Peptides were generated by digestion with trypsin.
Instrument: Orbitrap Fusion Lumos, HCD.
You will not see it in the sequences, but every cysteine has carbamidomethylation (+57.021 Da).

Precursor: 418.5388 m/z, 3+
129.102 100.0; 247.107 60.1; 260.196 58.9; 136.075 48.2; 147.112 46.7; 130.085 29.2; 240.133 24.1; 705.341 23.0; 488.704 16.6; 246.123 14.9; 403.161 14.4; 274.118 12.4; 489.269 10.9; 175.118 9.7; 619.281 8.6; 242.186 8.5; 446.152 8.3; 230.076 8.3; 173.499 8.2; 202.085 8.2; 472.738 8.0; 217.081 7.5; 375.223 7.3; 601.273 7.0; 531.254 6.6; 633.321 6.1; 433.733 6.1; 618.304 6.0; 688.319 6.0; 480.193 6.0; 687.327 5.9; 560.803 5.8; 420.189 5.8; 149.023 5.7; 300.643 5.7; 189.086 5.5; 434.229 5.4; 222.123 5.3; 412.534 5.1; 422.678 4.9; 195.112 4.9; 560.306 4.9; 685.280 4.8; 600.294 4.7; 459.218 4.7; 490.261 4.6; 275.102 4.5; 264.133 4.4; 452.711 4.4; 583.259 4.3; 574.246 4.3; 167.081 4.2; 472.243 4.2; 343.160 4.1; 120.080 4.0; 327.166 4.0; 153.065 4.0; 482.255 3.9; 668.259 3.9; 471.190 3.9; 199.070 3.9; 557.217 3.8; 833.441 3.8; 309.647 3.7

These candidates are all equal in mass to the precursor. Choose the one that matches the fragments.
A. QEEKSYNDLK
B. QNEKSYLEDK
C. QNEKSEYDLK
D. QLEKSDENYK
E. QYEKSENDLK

Option E.

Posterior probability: 99%
Peaks accounted for: y1 (147.112), y2 (260.196), y3 (375.223), y4 (489.269), y5 (618.304), y6 (705.341), y7 (833.441), y1-H2O (129.102), y1-NH3 (130.085), y2-H2O (242.186), y4-NH3 (472.243), y5-H2O (600.294), y5-NH3 (601.273), y6-H2O (687.327), y6-NH3 (688.319), y8-H2O++ (472.738), b2-H2O (274.118), b2-NH3 (275.102), b3-H2O (403.161), b4-H2O (531.254), b5-NH3 (619.281), b5-H2O++ (309.647), b8-H2O++ (488.704), a2 (264.133), p-H2O+++ (412.534), SE-CO internal (189.086), SE-H2O internal (199.070), SE internal (217.081), ND internal (230.076), NDL internal (343.160), SEND internal (446.152), KSEN internal (459.218), imm Y (136.075)